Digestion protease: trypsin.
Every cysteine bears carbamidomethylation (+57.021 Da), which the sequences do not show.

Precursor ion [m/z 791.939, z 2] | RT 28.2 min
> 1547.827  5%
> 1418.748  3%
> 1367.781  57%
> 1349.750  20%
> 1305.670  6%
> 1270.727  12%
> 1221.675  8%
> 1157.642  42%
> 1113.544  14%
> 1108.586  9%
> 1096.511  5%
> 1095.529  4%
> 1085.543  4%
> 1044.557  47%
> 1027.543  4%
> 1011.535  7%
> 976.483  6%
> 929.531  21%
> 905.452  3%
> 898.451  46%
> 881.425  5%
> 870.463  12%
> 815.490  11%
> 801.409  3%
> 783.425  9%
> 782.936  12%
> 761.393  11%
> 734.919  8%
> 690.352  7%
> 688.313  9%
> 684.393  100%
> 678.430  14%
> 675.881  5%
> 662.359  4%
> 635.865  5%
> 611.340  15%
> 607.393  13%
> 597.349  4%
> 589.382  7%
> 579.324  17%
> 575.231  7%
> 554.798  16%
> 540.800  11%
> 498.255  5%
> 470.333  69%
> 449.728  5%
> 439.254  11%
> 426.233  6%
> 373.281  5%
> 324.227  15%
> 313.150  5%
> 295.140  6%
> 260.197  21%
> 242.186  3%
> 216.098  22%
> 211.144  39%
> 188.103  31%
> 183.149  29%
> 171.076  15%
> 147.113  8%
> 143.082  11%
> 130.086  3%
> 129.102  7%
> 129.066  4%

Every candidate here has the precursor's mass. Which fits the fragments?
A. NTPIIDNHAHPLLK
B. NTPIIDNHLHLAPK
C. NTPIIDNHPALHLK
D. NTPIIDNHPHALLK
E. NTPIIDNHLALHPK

Choice A (NTPIIDNHAHPLLK). Number of matched b and y ions: 22 for A, 16 for B, 17 for C, 18 for D and 16 for E.

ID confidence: secure, 99%
Assignments: 129.102 -> y1-H2O, 130.086 -> y1-NH3, 147.113 -> y1, 183.149 -> int(PI-CO), 188.103 -> a2, 211.144 -> int(PI), 216.098 -> b2, 242.186 -> y2-H2O, 260.197 -> y2, 295.140 -> b3-H2O, 313.150 -> b3, 324.227 -> int(PII), 373.281 -> y3, 426.233 -> b4, 439.254 -> int(PIID), 470.333 -> y4, 579.324 -> y10²⁺, 607.393 -> y5, 635.865 -> y11²⁺, 675.881 -> y12-NH3²⁺, 678.430 -> y6, 684.393 -> y12²⁺, 690.352 -> int(PIIDNH), 734.919 -> y13²⁺, 782.936 -> precursor-H2O²⁺, 783.425 -> precursor-NH3²⁺, 815.490 -> y7, 905.452 -> b8, 929.531 -> y8, 976.483 -> b9, 1044.557 -> y9, 1085.543 -> a10, 1095.529 -> b10-H2O, 1096.511 -> b10-NH3, 1113.544 -> b10, 1157.642 -> y10, 1270.727 -> y11, 1305.670 -> b12-H2O, 1367.781 -> y12, 1418.748 -> b13-H2O